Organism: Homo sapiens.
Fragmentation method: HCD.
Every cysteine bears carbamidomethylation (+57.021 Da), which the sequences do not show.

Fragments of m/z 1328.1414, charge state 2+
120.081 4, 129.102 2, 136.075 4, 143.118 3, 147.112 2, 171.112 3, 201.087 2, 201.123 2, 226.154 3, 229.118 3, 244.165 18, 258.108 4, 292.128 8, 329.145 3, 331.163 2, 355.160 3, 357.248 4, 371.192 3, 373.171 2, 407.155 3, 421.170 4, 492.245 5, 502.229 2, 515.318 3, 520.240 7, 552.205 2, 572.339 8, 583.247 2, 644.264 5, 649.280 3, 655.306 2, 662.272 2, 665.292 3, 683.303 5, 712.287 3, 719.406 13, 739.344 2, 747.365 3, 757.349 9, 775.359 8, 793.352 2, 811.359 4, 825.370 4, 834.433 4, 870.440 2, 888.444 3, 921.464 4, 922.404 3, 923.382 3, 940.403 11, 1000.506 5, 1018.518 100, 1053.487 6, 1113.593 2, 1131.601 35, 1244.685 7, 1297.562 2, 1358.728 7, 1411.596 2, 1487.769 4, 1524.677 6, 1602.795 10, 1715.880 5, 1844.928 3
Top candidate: DLSGFYQEIDENILPSDFGGTLPK 0.99
Modified residues: none | Molecular formula: C120H179N27O41 | Calculated mass: 2654.2752 Da | Precursor mass error: -2.6 ppm | Matched intensity: 84% | Stretches of unproven order: D1-L2, S3-G4, G20-T21
Peak identities:
  147.112 y1
  244.165 y2
  357.248 y3
  515.318 y5
  572.339 y6
  719.406 y7
  834.433 y8
  921.464 y9
  1018.518 y10
  1131.601 y11
  1244.685 y12
  1358.728 y13
  1487.769 y14
  1602.795 y15
  1715.880 y16
  1844.928 y17
  229.118 b2
  373.171 b4
  520.240 b5
  683.303 b6
  811.359 b7
  940.403 b8
  1053.487 b9
  1297.562 b11
  1411.596 b12
  1524.677 b13
  129.102 y1-18
  226.154 y2-18
  1000.506 y10-18
  1113.593 y11-18
  355.160 b4-18
  502.229 b5-18
  665.292 b6-18
  793.352 b7-18
  923.382 b8-17
  201.123 a2
  492.245 a5
  655.306 a6
  258.108 int. QE
  292.128 int. YQ
  371.192 int. QEI
  407.155 int. SDFG
  421.170 int. YQE
  120.081 Imm-F
  136.075 Imm-Y